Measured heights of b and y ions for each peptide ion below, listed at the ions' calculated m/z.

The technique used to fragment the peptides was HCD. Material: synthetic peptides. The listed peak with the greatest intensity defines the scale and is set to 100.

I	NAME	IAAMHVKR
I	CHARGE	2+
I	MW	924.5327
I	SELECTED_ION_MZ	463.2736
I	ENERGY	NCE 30
m/z = 175.119 intensity = 26 ann = y1, m/z = 185.128 intensity = 46 ann = b2, m/z = 256.166 intensity = 22 ann = b3, m/z = 270.174 intensity = 17 ann = y4(2+), m/z = 303.214 intensity = 6 ann = y2, m/z = 335.694 intensity = 20 ann = y5(2+), m/z = 371.213 intensity = 47 ann = y6(2+), m/z = 402.282 intensity = 18 ann = y3, m/z = 406.732 intensity = 100 ann = y7(2+), m/z = 524.265 intensity = 5 ann = b5,
m/z = 539.341 intensity = 41 ann = y4, m/z = 623.333 intensity = 5 ann = b6, m/z = 670.382 intensity = 22 ann = y5, m/z = 741.419 intensity = 56 ann = y6, m/z = 812.456 intensity = 36 ann = y7

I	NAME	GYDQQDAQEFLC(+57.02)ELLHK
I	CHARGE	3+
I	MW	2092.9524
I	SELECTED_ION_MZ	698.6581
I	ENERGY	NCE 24
m/z = 147.113 intensity = 5 ann = y1, m/z = 221.092 intensity = 37 ann = b2, m/z = 336.119 intensity = 20 ann = b3, m/z = 456.752 intensity = 6 ann = y7(2+), m/z = 510.340 intensity = 6 ann = y4, m/z = 530.286 intensity = 5 ann = y8(2+), m/z = 592.236 intensity = 9 ann = b5, m/z = 639.382 intensity = 6 ann = y5, m/z = 658.837 intensity = 7 ann = y10(2+), m/z = 694.356 intensity = 19 ann = y11(2+),
m/z = 751.869 intensity = 43 ann = y12(2+), m/z = 799.413 intensity = 14 ann = y6, m/z = 815.898 intensity = 69 ann = y13(2+), m/z = 879.928 intensity = 36 ann = y14(2+), m/z = 912.497 intensity = 6 ann = y7, m/z = 937.441 intensity = 100 ann = y15(2+), m/z = 1059.566 intensity = 5 ann = y8

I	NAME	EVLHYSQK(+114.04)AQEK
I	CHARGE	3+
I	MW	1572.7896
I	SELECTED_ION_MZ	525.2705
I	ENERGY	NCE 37
m/z = 147.113 intensity = 27 ann = y1, m/z = 229.118 intensity = 12 ann = b2, m/z = 240.134 intensity = 15 ann = b4(2+), m/z = 276.155 intensity = 34 ann = y2, m/z = 359.198 intensity = 2 ann = y5(2+), m/z = 404.214 intensity = 18 ann = y3, m/z = 475.251 intensity = 100 ann = y4, m/z = 479.261 intensity = 12 ann = b4, m/z = 548.275 intensity = 3 ann = y8(2+), m/z = 616.805 intensity = 25 ann = y9(2+),
m/z = 642.325 intensity = 10 ann = b5, m/z = 673.347 intensity = 7 ann = y10(2+), m/z = 717.389 intensity = 27 ann = y5, m/z = 729.357 intensity = 9 ann = b6, m/z = 845.448 intensity = 2 ann = y6, m/z = 857.415 intensity = 18 ann = b7, m/z = 932.480 intensity = 15 ann = y7, m/z = 1095.543 intensity = 23 ann = y8

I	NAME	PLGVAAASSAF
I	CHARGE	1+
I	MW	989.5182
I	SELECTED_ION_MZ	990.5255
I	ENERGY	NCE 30
m/z = 166.086 intensity = 4 ann = y1, m/z = 211.144 intensity = 22 ann = b2, m/z = 268.166 intensity = 61 ann = b3, m/z = 367.234 intensity = 94 ann = b4, m/z = 411.187 intensity = 4 ann = y4, m/z = 438.271 intensity = 96 ann = b5, m/z = 509.308 intensity = 100 ann = b6, m/z = 553.262 intensity = 6 ann = y6, m/z = 580.345 intensity = 58 ann = b7, m/z = 624.299 intensity = 7 ann = y7,
m/z = 667.377 intensity = 24 ann = b8, m/z = 754.409 intensity = 10 ann = b9, m/z = 825.446 intensity = 11 ann = b10

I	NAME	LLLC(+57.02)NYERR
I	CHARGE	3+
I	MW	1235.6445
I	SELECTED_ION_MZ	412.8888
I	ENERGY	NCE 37
m/z = 166.114 intensity = 15 ann = y2(2+), m/z = 175.119 intensity = 88 ann = y1, m/z = 227.175 intensity = 23 ann = b2, m/z = 312.167 intensity = 7 ann = y4(2+), m/z = 331.220 intensity = 26 ann = y2, m/z = 369.188 intensity = 14 ann = y5(2+), m/z = 449.203 intensity = 64 ann = y6(2+), m/z = 505.745 intensity = 100 ann = y7(2+), m/z = 562.287 intensity = 45 ann = y8(2+), m/z = 623.326 intensity = 5 ann = y4,
m/z = 737.369 intensity = 7 ann = y5, m/z = 897.400 intensity = 7 ann = y6

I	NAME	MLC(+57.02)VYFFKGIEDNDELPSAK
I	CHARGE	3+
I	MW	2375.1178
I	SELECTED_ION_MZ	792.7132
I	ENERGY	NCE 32
m/z = 147.113 intensity = 12 ann = y1, m/z = 245.132 intensity = 26 ann = b2, m/z = 305.182 intensity = 6 ann = y3, m/z = 402.235 intensity = 100 ann = y4, m/z = 405.162 intensity = 47 ann = b3, m/z = 504.231 intensity = 5 ann = b4, m/z = 515.319 intensity = 15 ann = y5, m/z = 644.361 intensity = 12 ann = y6, m/z = 708.354 intensity = 21 ann = y13(2+), m/z = 759.388 intensity = 8 ann = y7,
m/z = 781.888 intensity = 13 ann = y14(2+), m/z = 855.423 intensity = 19 ann = y15(2+), m/z = 873.431 intensity = 10 ann = y8, m/z = 936.954 intensity = 32 ann = y16(2+), m/z = 986.489 intensity = 16 ann = y17(2+), m/z = 988.458 intensity = 16 ann = y9, m/z = 1066.504 intensity = 25 ann = y18(2+), m/z = 1117.501 intensity = 17 ann = y10, m/z = 1123.046 intensity = 3 ann = y19(2+), m/z = 1146.547 intensity = 3 ann = b9,
m/z = 1230.585 intensity = 7 ann = y11, m/z = 1287.606 intensity = 37 ann = y12, m/z = 1415.701 intensity = 12 ann = y13, m/z = 1562.770 intensity = 5 ann = y14

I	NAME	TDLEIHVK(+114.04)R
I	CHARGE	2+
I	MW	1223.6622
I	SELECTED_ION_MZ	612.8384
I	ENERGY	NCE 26
m/z = 175.119 intensity = 15 ann = y1, m/z = 217.082 intensity = 19 ann = b2, m/z = 327.196 intensity = 8 ann = y4(2+), m/z = 330.166 intensity = 25 ann = b3, m/z = 383.738 intensity = 9 ann = y5(2+), m/z = 417.257 intensity = 22 ann = y2, m/z = 448.259 intensity = 11 ann = y6(2+), m/z = 459.209 intensity = 48 ann = b4, m/z = 504.801 intensity = 79 ann = y7(2+), m/z = 516.325 intensity = 33 ann = y3,
m/z = 562.315 intensity = 15 ann = y8(2+), m/z = 572.293 intensity = 12 ann = b5, m/z = 653.384 intensity = 100 ann = y4, m/z = 709.352 intensity = 12 ann = b6, m/z = 766.468 intensity = 51 ann = y5, m/z = 808.420 intensity = 11 ann = b7, m/z = 895.511 intensity = 32 ann = y6, m/z = 1008.595 intensity = 12 ann = y7, m/z = 1050.558 intensity = 12 ann = b8

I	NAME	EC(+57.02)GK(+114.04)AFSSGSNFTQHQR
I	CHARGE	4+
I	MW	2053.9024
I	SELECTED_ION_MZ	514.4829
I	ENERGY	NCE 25
m/z = 175.119 intensity = 3 ann = y1, m/z = 290.081 intensity = 4 ann = b2, m/z = 303.178 intensity = 6 ann = y2, m/z = 335.175 intensity = 1 ann = y5(2+), m/z = 387.851 intensity = 4 ann = y10(3+), m/z = 404.176 intensity = 4 ann = b6(2+), m/z = 408.709 intensity = 3 ann = y6(2+), m/z = 416.862 intensity = 3 ann = y11(3+), m/z = 440.236 intensity = 6 ann = y3, m/z = 447.692 intensity = 1 ann = b7(2+),
m/z = 465.731 intensity = 4 ann = y7(2+), m/z = 465.885 intensity = 3 ann = y12(3+), m/z = 509.247 intensity = 13 ann = y8(2+), m/z = 537.757 intensity = 35 ann = y9(2+), m/z = 568.295 intensity = 6 ann = y4, m/z = 581.273 intensity = 67 ann = y10(2+), m/z = 589.284 intensity = 12 ann = y15(3+), m/z = 624.789 intensity = 100 ann = y11(2+), m/z = 642.627 intensity = 3 ann = y16(3+), m/z = 660.277 intensity = 2 ann = b5,
m/z = 669.343 intensity = 10 ann = y5, m/z = 698.324 intensity = 17 ann = y12(2+), m/z = 733.842 intensity = 10 ann = y13(2+), m/z = 807.345 intensity = 2 ann = b6, m/z = 816.411 intensity = 5 ann = y6